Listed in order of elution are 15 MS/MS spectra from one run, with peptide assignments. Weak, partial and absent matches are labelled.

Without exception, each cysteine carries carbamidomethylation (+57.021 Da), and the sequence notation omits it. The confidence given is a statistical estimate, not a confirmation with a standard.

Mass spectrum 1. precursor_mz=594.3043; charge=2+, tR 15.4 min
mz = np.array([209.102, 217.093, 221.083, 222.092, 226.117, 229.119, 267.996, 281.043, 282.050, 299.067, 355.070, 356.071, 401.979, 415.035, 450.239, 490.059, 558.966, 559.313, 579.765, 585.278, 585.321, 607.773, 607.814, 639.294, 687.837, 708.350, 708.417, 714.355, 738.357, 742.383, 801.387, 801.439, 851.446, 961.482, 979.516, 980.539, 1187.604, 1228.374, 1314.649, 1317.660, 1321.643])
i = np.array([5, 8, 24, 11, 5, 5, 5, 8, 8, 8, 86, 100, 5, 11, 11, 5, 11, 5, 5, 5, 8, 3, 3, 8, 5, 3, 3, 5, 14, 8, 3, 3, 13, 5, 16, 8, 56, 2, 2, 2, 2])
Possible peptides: {"AHQLVMEGFR": "probable, 90%"}
Modifications: none
Bonds covered: 4 of 9
Observed mass: 1186.594 Da
Identified fragments: 639.294 (y5), 738.357 (y6), 851.446 (y7), 979.516 (y8), 209.102 (b2), 450.239 (b4), 961.482 (y8-H2O), 1187.604 (precursor)

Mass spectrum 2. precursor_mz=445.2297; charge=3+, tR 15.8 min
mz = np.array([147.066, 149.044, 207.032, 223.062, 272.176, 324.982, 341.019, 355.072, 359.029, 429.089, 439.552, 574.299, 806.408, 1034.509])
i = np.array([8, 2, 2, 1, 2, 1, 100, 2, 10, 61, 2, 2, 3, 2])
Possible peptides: {"WLIDSRDEATK": "probable, 90%"}
Modifications: none
Bonds covered: 3 of 10
Observed mass: 1332.667 Da
Identified fragments: 806.408 (y7), 1034.509 (y9), 574.299 (y10++), 272.176 (a2), 439.552 (precursor-NH3+++)

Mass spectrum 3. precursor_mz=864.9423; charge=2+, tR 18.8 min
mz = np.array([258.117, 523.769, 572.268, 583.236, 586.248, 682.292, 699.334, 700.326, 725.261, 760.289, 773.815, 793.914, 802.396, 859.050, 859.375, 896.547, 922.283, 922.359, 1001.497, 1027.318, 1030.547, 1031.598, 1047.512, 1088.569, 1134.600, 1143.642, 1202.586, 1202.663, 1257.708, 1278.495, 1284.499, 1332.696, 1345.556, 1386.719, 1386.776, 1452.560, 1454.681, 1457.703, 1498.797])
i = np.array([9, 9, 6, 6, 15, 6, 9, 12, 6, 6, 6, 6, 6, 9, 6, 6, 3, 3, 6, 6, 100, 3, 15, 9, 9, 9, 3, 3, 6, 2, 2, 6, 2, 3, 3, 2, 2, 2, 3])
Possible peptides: {"VDQENIPAASDTIISR": "uncertain, 60%", "something unlisted": "uncertain, 40%"}
Observed mass: 1727.870 Da
Identified fragments: 1030.547 (y10), 1143.642 (y11), 1386.719 (y13), 586.248 (b5), 699.334 (b6)

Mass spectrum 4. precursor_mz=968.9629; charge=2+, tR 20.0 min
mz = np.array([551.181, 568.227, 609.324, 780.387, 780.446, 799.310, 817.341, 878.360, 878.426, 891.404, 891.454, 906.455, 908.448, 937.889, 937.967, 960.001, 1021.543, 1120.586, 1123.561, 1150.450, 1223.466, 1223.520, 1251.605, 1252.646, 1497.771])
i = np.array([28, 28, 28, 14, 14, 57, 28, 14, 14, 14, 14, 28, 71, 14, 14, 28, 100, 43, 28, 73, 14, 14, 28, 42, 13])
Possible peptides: {"GNGGGGGQTMVLQNGSVFEK": "probable, 90%"}
Modifications: none
Bonds covered: 5 of 19
Observed mass: 1935.911 Da
Identified fragments: 609.324 (y5), 780.387 (y7), 908.448 (y8), 1021.543 (y9), 1120.586 (y10), 817.341 (b10), 891.404 (y8-NH3), 799.310 (b10-H2O)

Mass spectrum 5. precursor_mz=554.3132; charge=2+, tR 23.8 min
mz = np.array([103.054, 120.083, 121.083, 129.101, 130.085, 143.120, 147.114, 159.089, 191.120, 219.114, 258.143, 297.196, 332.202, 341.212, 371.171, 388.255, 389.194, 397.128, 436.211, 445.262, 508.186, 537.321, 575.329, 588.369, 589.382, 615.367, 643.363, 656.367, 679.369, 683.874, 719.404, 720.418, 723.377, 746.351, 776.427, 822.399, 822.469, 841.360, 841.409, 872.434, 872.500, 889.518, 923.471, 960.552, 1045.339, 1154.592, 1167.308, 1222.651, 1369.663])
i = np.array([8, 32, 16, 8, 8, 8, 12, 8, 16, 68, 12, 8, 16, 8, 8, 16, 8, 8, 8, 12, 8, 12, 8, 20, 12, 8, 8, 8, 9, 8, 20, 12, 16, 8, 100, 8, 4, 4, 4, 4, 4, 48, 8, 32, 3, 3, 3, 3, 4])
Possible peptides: {"FALGMTVIQK": "secure, 99%"}
Modifications: none
Bonds covered: 7 of 9
Observed mass: 1106.612 Da
Identified fragments: 147.114 (y1), 388.255 (y3), 588.369 (y5), 719.404 (y6), 776.427 (y7), 889.518 (y8), 445.262 (y8++), 960.552 (y9), 219.114 (b2), 332.202 (b3), 129.101 (y1-H2O), 130.085 (y1-NH3), 258.143 (y2-NH3), 872.500 (y8-NH3), 191.120 (a2), 120.083 (F immonium)

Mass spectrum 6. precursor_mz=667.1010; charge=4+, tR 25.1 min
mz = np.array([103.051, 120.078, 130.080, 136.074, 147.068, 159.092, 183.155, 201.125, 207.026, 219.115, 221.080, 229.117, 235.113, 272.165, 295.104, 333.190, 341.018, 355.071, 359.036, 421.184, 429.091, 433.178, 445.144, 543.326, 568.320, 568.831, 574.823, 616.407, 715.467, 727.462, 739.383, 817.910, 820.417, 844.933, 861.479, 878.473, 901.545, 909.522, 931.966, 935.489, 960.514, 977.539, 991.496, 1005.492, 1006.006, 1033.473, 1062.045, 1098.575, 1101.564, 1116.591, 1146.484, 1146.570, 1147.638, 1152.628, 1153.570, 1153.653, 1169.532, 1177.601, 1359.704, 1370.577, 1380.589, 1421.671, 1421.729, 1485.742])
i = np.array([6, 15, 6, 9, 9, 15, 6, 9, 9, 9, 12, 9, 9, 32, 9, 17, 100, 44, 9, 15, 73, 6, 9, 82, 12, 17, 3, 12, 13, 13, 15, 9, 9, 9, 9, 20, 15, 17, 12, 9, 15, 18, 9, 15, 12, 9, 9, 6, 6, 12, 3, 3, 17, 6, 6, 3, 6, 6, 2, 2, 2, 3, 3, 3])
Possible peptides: {"LSQEHGILVAEEDKPTDFIPIGTR": "probable, 90%"}
Modifications: none
Bonds covered: 11 of 23
Observed mass: 2664.375 Da
Identified fragments: 333.190 (y3), 543.326 (y5), 272.165 (y5++), 1116.591 (y10), 1359.704 (y12), 844.933 (y15++), 201.125 (b2), 878.473 (b8), 977.539 (b9), 1177.601 (b11), 1421.671 (b13), 931.966 (b17++), 1005.492 (b18++), 1062.045 (b19++), 1098.575 (y10-H2O), 960.514 (b9-NH3), 1101.564 (b20-H2O++)

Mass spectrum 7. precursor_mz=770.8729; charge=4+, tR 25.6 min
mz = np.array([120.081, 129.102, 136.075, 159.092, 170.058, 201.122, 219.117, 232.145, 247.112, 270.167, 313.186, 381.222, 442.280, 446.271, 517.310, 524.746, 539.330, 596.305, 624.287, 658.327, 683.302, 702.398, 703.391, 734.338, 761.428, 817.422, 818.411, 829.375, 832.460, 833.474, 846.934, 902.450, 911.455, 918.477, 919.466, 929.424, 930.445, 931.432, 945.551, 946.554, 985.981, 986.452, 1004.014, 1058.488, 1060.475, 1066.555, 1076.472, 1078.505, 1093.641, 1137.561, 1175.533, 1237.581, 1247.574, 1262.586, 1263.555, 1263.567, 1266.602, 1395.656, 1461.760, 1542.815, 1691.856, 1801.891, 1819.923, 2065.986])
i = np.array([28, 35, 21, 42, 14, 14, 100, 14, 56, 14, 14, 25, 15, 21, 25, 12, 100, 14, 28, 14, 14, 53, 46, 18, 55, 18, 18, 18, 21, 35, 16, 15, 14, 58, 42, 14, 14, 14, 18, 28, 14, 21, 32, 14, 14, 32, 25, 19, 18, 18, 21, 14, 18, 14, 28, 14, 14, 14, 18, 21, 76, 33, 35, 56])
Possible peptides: {"GKCHITDTYWQTESGSHFIAPFAGITR": "probable, 90%"}
Modifications: only the fixed ones
Bonds covered: 8 of 26
Observed mass: 3079.462 Da
Identified fragments: 446.271 (y4), 517.310 (y5), 761.428 (y7), 381.222 (y7++), 832.460 (y8), 945.551 (y9), 596.305 (b5), 1076.472 (b9), 1262.586 (b10), 1801.891 (y17-NH3), 1058.488 (b9-H2O), 120.081 (F immonium), 136.075 (Y immonium), 159.092 (W immonium)
Another precursor seems to contribute: M[+15.9949]VPSKPMCVEAFTDYPPLGR/3 at m/z 771.04, with 247.112 (b2), 442.280 (y4), 539.330 (y5), 702.398 (y6), 817.422 (y7), 1175.533 (b10)

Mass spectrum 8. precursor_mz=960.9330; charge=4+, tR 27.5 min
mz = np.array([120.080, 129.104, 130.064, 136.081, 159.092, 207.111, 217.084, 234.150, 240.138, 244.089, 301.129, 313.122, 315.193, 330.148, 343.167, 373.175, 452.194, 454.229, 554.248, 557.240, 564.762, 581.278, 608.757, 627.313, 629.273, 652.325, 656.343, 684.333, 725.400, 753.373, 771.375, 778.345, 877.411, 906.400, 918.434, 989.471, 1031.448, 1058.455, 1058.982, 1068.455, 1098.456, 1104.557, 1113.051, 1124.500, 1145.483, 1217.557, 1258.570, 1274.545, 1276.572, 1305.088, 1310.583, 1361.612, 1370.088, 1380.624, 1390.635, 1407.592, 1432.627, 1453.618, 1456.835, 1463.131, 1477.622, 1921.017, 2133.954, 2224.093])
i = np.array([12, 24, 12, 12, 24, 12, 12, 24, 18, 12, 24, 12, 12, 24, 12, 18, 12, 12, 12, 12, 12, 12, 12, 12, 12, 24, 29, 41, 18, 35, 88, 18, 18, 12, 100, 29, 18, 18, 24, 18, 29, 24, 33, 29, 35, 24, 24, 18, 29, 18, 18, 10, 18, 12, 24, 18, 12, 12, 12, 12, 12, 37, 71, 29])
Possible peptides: {"EKDPSLTYTEENWNPMTREEGTENAFSGYMVSK": "probable, 90%"}
Modifications: none
Bonds covered: 12 of 32
Observed mass: 3839.703 Da
Identified fragments: 627.313 (y5), 684.333 (y6), 918.434 (y8), 989.471 (y9), 1390.635 (y13), 2133.954 (y19), 1124.500 (y20++), 1217.557 (y21++), 1274.545 (y22++), 373.175 (b3), 771.375 (b7), 1305.088 (b22++), 1058.982 (y19-NH3++), 240.138 (b2-H2O), 652.325 (b6-H2O), 753.373 (b7-H2O), 1276.572 (b11-NH3), 1453.618 (b25-NH3++), 301.129 (internal NW), 330.148 (internal PMT), 120.080 (F immonium), 159.092 (W immonium)

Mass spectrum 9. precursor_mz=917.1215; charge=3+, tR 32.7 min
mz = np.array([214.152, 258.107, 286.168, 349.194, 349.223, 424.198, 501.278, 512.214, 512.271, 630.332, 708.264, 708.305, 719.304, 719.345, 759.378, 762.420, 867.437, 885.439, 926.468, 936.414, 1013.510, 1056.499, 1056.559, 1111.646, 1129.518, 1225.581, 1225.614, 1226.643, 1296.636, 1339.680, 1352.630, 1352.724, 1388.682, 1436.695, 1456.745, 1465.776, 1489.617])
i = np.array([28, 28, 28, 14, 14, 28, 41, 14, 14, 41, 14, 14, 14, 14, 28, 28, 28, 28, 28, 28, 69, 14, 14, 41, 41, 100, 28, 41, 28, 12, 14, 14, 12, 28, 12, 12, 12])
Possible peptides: {"QIVMGVQELLDSPNPDSPAQEPAWK": "probable, 90%"}
Modifications: none
Bonds covered: 8 of 24
Observed mass: 2748.343 Da
Identified fragments: 501.278 (y4), 630.332 (y5), 926.468 (y8), 1013.510 (y9), 1225.581 (y11), 1436.695 (y13), 885.439 (b8), 1226.643 (b11), 867.437 (b8-H2O), 1296.636 (b12-NH3), 214.152 (a2), 258.107 (internal QE)

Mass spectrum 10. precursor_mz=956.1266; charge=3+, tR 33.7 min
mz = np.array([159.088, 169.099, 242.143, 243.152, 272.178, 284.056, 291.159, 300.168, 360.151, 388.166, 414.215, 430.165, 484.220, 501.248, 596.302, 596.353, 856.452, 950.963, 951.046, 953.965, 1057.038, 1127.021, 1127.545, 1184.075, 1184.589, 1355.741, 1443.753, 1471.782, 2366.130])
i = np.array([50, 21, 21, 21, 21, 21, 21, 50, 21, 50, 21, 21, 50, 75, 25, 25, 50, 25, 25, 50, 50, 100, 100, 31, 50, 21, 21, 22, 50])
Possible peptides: {"SNWLIGSDSWSYDLGSSGVHNLISSGK": "uncertain, 60%", "something unlisted": "uncertain, 40%"}
Observed mass: 2865.358 Da
Identified fragments: 1355.741 (y14), 953.965 (y18++), 1127.021 (y22++), 2366.130 (y23), 388.166 (b3), 501.248 (b4), 484.220 (b4-NH3), 414.215 (internal NWL)

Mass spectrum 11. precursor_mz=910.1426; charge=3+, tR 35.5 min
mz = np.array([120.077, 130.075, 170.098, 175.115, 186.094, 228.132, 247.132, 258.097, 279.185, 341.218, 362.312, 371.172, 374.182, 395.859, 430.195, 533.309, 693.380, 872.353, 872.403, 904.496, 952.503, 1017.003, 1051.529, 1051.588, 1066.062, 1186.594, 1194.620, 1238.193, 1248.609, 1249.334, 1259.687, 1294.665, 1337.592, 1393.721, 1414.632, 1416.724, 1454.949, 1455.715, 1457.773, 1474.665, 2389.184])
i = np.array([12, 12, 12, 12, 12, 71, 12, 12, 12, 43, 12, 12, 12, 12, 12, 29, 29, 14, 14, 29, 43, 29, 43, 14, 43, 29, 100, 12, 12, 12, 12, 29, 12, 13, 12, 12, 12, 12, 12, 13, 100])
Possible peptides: {"INLPCVGPSGQVLVDQFDTLKNWK": "probable, 90%"}
Modifications: only the fixed ones
Bonds covered: 6 of 23
Observed mass: 2727.406 Da
Identified fragments: 904.496 (y7), 1294.665 (y10), 1393.721 (y11), 1066.062 (y19++), 1194.620 (y21++), 228.132 (b2), 341.218 (b3)

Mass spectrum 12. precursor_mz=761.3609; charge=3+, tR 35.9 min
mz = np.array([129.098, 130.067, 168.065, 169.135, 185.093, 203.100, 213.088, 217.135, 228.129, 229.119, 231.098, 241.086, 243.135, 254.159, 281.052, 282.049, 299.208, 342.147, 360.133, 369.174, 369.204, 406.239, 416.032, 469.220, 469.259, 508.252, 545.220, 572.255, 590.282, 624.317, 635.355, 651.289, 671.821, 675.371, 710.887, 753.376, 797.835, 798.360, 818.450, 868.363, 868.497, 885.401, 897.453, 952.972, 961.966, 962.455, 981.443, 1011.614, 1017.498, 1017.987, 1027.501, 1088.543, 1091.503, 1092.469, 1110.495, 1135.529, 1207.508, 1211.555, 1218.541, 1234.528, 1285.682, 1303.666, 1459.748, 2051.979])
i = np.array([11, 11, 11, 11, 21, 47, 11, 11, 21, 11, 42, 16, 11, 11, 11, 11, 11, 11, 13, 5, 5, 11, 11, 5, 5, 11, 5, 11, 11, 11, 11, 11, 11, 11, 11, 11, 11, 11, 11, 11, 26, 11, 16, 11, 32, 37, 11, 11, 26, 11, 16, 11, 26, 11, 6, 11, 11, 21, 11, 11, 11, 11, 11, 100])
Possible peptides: {"TEEEDEEARVFEEIVATASK": "probable, 90%"}
Modifications: none
Bonds covered: 7 of 19
Observed mass: 2281.061 Da
Identified fragments: 818.450 (y8), 675.371 (y12++), 710.887 (y13++), 897.453 (y16++), 961.966 (y17++), 2051.979 (y18), 231.098 (b2), 545.220 (b9++), 952.972 (y17-H2O++), 1017.498 (y18-H2O++), 1017.987 (y18-NH3++), 213.088 (b2-H2O), 203.100 (a2)

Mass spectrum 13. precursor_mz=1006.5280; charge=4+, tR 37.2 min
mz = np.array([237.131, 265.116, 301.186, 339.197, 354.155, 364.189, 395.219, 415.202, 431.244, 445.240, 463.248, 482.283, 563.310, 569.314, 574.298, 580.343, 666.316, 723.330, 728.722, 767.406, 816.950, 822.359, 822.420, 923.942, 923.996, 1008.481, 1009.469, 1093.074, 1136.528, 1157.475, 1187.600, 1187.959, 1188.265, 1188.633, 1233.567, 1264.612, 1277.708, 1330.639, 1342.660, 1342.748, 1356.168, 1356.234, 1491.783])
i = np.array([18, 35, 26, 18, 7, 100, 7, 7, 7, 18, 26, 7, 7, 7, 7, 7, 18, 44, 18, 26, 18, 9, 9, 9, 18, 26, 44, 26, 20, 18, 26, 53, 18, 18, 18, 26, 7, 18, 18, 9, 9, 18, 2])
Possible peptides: {"TYVVPPDLQTSELRPLVSPNTPQLLQQWVGYSDGPK": "probable, 90%"}
Modifications: none
Bonds covered: 10 of 35
Observed mass: 4022.083 Da
Identified fragments: 301.186 (y3), 666.316 (y6), 723.330 (y7), 1008.481 (y9), 1136.528 (y10), 1264.612 (y11), 1187.600 (y32+++), 265.116 (b2), 364.189 (b3), 463.248 (b4), 1330.639 (b12), 445.240 (b4-H2O), 580.343 (internal PQLLQ)

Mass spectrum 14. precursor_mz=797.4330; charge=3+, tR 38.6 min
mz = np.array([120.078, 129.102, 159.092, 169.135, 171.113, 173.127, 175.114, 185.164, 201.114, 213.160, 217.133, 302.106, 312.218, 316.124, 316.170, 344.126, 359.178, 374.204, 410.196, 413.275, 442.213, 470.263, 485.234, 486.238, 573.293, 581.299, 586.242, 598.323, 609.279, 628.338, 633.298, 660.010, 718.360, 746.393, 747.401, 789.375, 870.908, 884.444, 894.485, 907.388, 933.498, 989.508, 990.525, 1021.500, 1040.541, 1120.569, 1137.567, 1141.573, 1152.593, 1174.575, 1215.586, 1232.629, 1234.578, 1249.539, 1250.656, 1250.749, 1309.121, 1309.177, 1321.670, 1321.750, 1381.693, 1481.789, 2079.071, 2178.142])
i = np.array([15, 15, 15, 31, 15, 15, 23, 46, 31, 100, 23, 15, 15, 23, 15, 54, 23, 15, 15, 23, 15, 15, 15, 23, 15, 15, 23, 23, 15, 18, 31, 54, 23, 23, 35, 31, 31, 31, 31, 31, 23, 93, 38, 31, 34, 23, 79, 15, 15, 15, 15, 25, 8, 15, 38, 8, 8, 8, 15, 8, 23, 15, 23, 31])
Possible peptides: {"VLVTPLYQFDLNQLISHYAR": "probable, 90%"}
Modifications: none
Bonds covered: 6 of 19
Observed mass: 2389.277 Da
Identified fragments: 633.298 (y5), 746.393 (y6), 884.444 (y14++), 989.508 (y16++), 2079.071 (y17), 2178.142 (y18), 213.160 (b2), 413.275 (b4), 185.164 (a2)

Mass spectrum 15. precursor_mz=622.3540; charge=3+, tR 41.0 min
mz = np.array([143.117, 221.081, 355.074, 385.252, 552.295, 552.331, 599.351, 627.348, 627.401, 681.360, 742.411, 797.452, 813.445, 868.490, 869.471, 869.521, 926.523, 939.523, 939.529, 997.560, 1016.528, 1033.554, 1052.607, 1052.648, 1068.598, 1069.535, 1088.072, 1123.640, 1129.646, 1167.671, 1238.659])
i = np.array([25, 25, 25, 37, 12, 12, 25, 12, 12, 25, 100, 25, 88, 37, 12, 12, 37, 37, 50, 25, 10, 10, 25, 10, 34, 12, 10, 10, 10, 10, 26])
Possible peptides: {"VAGSAAQLVAALADIELPR": "probable, 90%"}
Modifications: none
Bonds covered: 8 of 18
Observed mass: 1864.040 Da
Identified fragments: 385.252 (y3), 742.411 (y6), 813.445 (y7), 926.523 (y8), 997.560 (y9), 1068.598 (y10), 1167.671 (y11), 797.452 (b9), 868.490 (b10), 939.523 (b11), 1052.607 (b12), 1123.640 (b13), 1238.659 (b14), 681.360 (b8-NH3), 143.117 (a2)

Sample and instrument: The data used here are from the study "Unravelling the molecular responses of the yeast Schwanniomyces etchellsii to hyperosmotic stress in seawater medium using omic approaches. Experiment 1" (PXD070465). Experimental condition: organism: Schwanniomyces etchellsii; strain: CECT 11406; material: yeast cells. Proteins were subjected to digestion with trypsin. Instrument = TripleTOF 6600+.